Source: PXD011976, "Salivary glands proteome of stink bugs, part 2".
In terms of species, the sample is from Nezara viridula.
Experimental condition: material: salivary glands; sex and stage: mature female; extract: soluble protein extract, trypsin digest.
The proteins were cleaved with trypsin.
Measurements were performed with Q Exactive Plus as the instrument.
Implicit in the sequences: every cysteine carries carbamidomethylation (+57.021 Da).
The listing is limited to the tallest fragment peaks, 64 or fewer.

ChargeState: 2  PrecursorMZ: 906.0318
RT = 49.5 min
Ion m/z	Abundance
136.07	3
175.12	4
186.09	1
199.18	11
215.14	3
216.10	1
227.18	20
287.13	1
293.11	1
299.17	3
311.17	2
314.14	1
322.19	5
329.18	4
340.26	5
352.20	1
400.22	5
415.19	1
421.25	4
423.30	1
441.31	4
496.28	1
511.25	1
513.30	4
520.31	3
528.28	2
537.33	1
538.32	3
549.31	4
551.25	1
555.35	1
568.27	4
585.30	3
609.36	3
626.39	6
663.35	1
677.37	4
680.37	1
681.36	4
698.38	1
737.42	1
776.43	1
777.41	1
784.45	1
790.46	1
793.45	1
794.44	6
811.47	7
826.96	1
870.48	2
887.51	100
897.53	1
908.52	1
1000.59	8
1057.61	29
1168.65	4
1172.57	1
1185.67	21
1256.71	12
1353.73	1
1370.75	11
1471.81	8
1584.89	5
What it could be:
1. LILTNAQGIPLQQVFR: almost certain, 99%
Modifications: none; Molecular formula: C83H139N23O22; Precursor mass error: +1.4 ppm; Explained intensity: 89%; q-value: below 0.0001; Protein's organism: Nezara viridula; Observed mass: 1810.049 Da; Order not shown by the fragments: none
Labelled peaks: y1 175.12; y2 322.19; y3 421.25; y4 549.31; y5 677.37; y6 790.46; y7 887.51; y8 1000.59; y9 1057.61; y10 1185.67; y11 1256.71; y12 1370.75; y13 1471.81; y14 1584.89; b2 227.18; b3 340.26; b4 441.31; b5 555.35; b6 626.39; b8 811.47; y7-NH3 870.48; y10-NH3 1168.65; y12-NH3 1353.73; b4-H2O 423.30; b5-H2O 537.33; b5-NH3 538.32; b6-NH3 609.36; b7-NH3 737.42; b8-H2O 793.45; b8-NH3 794.44; a2 199.18; parent-NH3++ 897.53; NA internal 186.09; LT internal 215.14; TN internal 216.10; TNA internal 287.13; QGI internal 299.17; LTN-H2O internal 311.17; NAQ internal 314.14; LTN internal 329.18; LTNA internal 400.22; TNAQ internal 415.19